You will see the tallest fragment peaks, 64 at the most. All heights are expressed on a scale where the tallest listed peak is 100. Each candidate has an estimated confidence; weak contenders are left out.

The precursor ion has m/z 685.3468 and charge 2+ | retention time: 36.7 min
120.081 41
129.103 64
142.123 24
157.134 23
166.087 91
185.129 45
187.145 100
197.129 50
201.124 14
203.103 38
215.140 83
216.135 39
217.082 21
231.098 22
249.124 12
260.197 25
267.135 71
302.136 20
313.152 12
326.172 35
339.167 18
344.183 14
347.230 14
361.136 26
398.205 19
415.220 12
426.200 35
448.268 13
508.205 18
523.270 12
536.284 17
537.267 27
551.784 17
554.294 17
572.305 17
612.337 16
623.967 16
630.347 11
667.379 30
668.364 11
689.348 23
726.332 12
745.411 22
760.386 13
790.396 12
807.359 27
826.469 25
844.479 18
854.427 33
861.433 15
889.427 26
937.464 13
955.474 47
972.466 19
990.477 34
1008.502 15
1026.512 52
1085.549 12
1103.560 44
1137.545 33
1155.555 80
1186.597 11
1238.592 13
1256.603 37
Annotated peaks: immonium F (120.08); y1 (166.09); a2 (187.15); b2-H2O (197.13); int. TV (201.12); int. TE-CO (203.10); b2 (215.14); int. DT (217.08); int. TE (231.10); y2-H2O (249.12); y2 (267.14); int. TEA (302.14); b3-H2O (326.17); b3 (344.18); int. GSDT (361.14); b4 (415.22); y5-H2O (508.21); y7 (726.33); b7 (745.41); b8-H2O (826.47); b8 (844.48); y8 (854.43); y9-H2O (937.46); y9 (955.47); y10-H2O (1008.50); y10 (1026.51); b11-H2O (1085.55); b11 (1103.56); y11-H2O (1137.55); y11 (1155.56); b12-H2O (1186.60); y12-H2O (1238.59); y12 (1256.60)
Best candidate: ITEATKTVGSDTF
ID confidence: 99%
Other candidates: -
Precursor mass error: +1.3 ppm
Share of listed intensity explained: 62%
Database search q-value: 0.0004
Source protein: Kininogen-1 (KNG1, P01042)
Species: Homo sapiens
Cleavage: one end was not made by the enzyme
Order not shown by the fragments: G9-D11

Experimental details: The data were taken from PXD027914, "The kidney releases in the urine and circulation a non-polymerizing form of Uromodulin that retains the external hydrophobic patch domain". The biological material was derived from Homo sapiens. Experimental condition: method: Orbitrap Fusion Lumos, chymotrypsin digest, EThcD. The proteins had been digested by chymotrypsin. How were the ions fragmented? By HCD.